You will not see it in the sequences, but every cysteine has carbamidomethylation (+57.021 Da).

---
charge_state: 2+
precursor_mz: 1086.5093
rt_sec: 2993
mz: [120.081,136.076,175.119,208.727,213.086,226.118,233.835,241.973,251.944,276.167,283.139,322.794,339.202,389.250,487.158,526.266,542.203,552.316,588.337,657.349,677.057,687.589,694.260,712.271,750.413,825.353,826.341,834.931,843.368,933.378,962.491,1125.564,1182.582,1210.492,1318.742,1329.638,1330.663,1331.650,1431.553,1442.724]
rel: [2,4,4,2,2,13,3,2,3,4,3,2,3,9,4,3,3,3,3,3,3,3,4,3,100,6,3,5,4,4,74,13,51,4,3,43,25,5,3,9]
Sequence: (ac)-SCTGGPQLFGYPDPTYLTR, probability 99%
Elemental formula: C97H142N24O31S
Calculated monoisotopic mass: 2170.9994 Da
Backbone bonds with an ion: 10 of 18
Source protein: Probable E3 ubiquitin-protein ligase DTX3 (DTX3, Q8N9I9)
Position in protein: 316-334
Residues whose order the peaks leave open: S1-Q7, P12-D13, P14-T15
Labelled peaks:
120.08 F immonium
136.08 Y immonium
175.12 y1+
213.09 internal PD
226.12 internal PQ
276.17 y2+
283.14 internal GPQ
339.20 internal PQL
389.25 y3+
487.16 b5-H2O+
552.32 y4+
712.27 b7-H2O+
750.41 y6+
825.35 b8-H2O+
826.34 b8-NH3+
843.37 b8+
962.49 y8+
1125.56 y9+
1182.58 y10+
1329.64 y11+
1442.72 y12+

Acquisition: The sample analysed here came from Homo sapiens. Fragmentation | HCD.